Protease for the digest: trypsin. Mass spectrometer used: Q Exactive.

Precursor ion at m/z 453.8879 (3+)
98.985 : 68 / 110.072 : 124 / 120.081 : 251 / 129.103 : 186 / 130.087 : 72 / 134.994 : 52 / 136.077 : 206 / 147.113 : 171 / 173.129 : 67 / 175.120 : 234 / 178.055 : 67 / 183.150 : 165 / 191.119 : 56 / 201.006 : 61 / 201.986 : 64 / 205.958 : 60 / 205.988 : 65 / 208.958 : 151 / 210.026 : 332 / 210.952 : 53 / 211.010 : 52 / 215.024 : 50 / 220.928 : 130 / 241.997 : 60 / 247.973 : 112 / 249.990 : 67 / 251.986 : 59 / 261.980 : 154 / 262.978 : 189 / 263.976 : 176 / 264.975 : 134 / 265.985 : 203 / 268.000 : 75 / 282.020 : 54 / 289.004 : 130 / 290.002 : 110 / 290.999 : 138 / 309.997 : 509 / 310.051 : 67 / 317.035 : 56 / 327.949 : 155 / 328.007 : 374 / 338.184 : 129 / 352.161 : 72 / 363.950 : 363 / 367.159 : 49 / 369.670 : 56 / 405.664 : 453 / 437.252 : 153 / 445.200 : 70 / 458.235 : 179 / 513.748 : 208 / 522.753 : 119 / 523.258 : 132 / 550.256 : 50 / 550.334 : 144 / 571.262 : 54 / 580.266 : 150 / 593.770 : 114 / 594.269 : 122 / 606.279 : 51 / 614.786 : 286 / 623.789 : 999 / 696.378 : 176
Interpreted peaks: 175.120 -> y1; 338.184 -> y2; 437.252 -> y3; 550.334 -> y4; 352.161 -> y5++; 458.235 -> y7++; 522.753 -> y8++; 580.266 -> y9++; 623.789 -> y10++; 445.200 -> b4; 513.748 -> y8-H2O++; 571.262 -> y9-H2O++; 614.786 -> y10-H2O++; 173.129 -> a2; 136.077 -> immonium Y; 523.258 -> y8++ M+1
Match: ISDEIVDLVYR and a calcium ion in place of two protons (+37.947 Da), position not fixed by the fragments
Conf.: high
Measured neutral mass: 1358.642 Da